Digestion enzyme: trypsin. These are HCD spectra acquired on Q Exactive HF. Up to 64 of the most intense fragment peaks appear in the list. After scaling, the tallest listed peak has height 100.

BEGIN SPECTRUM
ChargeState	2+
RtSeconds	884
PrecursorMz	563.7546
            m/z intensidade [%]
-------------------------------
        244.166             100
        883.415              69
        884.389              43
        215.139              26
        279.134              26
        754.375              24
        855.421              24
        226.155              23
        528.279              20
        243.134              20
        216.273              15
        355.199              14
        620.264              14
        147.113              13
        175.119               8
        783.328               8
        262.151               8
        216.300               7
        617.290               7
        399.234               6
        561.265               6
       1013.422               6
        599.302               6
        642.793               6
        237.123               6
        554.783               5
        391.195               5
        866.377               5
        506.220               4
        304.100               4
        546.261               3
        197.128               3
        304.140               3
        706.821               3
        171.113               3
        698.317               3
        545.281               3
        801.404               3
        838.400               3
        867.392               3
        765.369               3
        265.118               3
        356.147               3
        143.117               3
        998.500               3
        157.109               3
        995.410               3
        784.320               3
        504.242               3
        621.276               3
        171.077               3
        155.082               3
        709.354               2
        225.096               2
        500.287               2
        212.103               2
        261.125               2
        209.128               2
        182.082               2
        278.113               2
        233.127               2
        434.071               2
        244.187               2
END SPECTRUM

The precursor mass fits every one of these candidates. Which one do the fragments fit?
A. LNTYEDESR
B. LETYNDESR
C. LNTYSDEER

Result: B, LETYNDESR.

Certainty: 99%
Peaks accounted for:
157.11: y1-H2O
175.12: y1
215.14: a2
243.13: b2
262.15: y2
391.20: y3
506.22: y4
620.26: y5
783.33: y6
866.38: y7-H2O
884.39: y7
995.41: y8-H2O
1013.42: y8